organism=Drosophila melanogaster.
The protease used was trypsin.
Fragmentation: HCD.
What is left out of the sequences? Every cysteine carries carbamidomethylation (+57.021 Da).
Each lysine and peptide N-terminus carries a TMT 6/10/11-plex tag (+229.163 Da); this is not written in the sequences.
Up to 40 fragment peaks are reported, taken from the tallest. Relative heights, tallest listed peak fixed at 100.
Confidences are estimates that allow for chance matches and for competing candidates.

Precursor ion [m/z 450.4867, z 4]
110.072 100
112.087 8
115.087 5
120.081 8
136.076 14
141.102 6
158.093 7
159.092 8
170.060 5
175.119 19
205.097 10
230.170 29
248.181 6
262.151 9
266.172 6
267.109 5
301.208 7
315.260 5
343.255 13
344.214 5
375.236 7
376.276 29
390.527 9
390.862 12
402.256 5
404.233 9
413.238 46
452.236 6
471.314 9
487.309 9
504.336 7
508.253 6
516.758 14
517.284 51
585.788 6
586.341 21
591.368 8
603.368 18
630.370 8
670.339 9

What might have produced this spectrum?
1. ATDLHEEQDRISR (confidence 99%)

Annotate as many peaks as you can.
110.072 imm(H) | 112.087 imm(R-NH3) | 158.093 y1-NH3 | 175.119 y1 | 230.170 whole tag | 262.151 y2 | 266.172 y4++ | 267.109 int(HE) | 301.208 b1 | 375.236 y3 | 390.527 y9+++ | 390.862 y9+++ 13C | 402.256 b2 | 452.236 y7++ | 516.758 y8++ | 517.284 b3 | 630.370 b4

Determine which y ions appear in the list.
y1, y2, y3, y4, y7, y8 and y9.

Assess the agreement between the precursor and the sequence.
+0.3 ppm, based on a calculated m/z of 450.4866.